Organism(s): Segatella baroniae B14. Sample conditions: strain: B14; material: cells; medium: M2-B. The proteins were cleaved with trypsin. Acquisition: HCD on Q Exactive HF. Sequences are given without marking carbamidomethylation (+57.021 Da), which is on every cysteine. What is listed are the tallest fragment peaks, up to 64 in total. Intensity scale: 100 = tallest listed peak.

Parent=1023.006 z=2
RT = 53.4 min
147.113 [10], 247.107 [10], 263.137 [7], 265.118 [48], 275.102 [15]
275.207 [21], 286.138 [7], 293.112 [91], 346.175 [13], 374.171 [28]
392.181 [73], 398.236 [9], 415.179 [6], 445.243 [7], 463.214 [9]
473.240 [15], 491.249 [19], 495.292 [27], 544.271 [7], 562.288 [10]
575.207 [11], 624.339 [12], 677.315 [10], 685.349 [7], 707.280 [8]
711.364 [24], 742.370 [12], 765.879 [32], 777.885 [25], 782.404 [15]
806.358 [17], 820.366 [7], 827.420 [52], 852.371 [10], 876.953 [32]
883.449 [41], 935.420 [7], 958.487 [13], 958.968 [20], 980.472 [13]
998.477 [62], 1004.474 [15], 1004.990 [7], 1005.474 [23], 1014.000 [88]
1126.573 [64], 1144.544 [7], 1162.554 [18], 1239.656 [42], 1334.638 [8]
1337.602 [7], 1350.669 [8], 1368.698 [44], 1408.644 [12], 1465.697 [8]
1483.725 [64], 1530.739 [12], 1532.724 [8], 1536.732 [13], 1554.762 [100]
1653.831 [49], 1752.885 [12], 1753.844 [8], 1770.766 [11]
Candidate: EYVVADELKDTASEGYKK, almost certain
PTMs: none | Molecular formula: C90H141N21O33 | Calculated mass: 2044.0001 Da | Share of listed intensity explained: 81% | Cleavages seen: 16 of 17 | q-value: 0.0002 | Protein: L-arabinose isomerase (araA, D8DYQ4) | Protein positions: 238-255 | Taxon: Segatella baroniae | Measured neutral mass: 2043.997 Da | Stretches of unproven order: G15-Y16
Marked peaks:
y1 147.113
int(YV) 263.137
a2 265.118
b2-H2O 275.102
y2 275.207
int(VAD) 286.138
b2 293.112
b3-H2O 374.171
b3 392.181
int(VADE) 415.179
b4-H2O 473.240
b4 491.249
y4 495.292
b5-H2O 544.271
b5 562.288
y5 624.339
b6 677.315
y6 711.364
y13^2 742.370
y14^2 777.885
y7 782.404
b7 806.358
y15^2 827.420
y16^2 876.953
y8 883.449
y17^2 958.487
y9-H2O 980.472
y9 998.477
precursor-H2O^2 1014.000
y10 1126.573
b10-H2O 1144.544
b10 1162.554
y11 1239.656
b12 1334.638
y12 1368.698
y13 1483.725
y14 1554.762
y15 1653.831
y16 1752.885